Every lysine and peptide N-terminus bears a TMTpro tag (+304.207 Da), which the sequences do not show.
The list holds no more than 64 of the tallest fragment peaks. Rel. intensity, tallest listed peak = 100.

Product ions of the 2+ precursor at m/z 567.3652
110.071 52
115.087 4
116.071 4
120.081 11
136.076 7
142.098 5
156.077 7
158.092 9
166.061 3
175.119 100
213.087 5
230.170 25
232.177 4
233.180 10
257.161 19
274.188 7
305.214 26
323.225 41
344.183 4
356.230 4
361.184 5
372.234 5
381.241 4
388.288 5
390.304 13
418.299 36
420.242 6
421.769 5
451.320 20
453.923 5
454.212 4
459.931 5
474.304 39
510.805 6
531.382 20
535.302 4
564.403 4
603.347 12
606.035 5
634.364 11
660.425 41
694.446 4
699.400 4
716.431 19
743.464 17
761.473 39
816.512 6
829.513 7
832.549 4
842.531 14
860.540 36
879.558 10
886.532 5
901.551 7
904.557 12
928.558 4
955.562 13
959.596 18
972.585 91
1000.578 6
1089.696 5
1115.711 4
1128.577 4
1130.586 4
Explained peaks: 175.12 is y1, 274.19 is y2, 474.30 is y4, 603.35 is y5, 716.43 is y6, 418.30 is b1, 531.38 is b2, 660.43 is b3, 761.47 is b4, 860.54 is b5, 158.09 is y1-17, 257.16 is y2-17, 356.23 is y3-17, 699.40 is y6-17, 743.46 is b4-18, 842.53 is b5-18, 390.30 is a1, 832.55 is a5, 344.18 is int. LET, 305.21 is whole tag
Match: LLETVVR, more likely than not, 65% or LIETVVR, less likely, 30%
Mass alone cannot separate the I and L versions.
Precursor neutral mass: 1132.716 Da

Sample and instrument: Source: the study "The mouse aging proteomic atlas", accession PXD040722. Taxonomy: Mus musculus. Experimental condition: strain: C57BL/6J; genotype: wild type; mixed in run: ages 6, 15, 24 and 30 months. Digestion protease: trypsin. Instrument: Orbitrap Fusion Lumos.